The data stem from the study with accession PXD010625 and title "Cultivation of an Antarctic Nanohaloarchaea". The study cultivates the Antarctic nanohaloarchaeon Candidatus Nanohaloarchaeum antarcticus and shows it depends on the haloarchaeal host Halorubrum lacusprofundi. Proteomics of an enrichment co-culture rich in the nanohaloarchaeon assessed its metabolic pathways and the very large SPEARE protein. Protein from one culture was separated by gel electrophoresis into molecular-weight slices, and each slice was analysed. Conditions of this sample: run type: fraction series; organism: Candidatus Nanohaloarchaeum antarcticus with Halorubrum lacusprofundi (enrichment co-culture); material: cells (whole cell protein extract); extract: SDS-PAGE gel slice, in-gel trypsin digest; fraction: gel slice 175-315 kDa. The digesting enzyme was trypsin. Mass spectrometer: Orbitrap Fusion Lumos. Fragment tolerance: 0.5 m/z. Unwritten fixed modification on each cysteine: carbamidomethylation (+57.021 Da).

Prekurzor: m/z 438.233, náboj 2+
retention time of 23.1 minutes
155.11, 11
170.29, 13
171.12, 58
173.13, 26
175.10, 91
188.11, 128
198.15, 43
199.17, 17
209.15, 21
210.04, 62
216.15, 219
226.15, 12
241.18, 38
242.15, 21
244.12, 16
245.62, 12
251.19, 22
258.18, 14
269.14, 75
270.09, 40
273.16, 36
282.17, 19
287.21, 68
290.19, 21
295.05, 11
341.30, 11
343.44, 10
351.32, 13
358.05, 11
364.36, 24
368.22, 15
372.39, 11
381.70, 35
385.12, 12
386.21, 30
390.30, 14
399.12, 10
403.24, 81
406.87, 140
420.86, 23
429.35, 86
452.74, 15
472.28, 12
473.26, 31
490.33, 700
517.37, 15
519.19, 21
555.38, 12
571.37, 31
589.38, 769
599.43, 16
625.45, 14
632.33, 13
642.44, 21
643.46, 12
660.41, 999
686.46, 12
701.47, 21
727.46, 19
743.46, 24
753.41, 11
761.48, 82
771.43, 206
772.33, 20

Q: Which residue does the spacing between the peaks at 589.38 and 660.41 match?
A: A difference of 71.03 is observed; it matches alanine (A), residue mass 71.04.

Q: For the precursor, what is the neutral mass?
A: 874.451 Da = 2 × (m/z − 1.00728).

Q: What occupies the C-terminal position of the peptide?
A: Arginine (R).

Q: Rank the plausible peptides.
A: NTAVSIDR (0.99)

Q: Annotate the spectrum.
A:
- y1, 175.10
- a2, 188.11
- b2-H2O, 198.15
- b2, 216.15
- b3-H2O, 269.14
- y2-NH3, 273.16
- b3, 287.21
- y2, 290.19
- y3, 403.24
- precursor-H2O²⁺, 429.35
- y4, 490.33
- y5-H2O, 571.37
- y5, 589.38
- y6-H2O, 642.44
- y6, 660.41
- b7, 701.47
- y7-H2O, 743.46
- y7, 761.48

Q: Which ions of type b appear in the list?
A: b2, b3 and b7.

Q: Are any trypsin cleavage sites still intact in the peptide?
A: Count: 0.

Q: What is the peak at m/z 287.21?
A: The m/z 287.21 peak is b3, meaning the first 3 residues (NTA), charge 1+.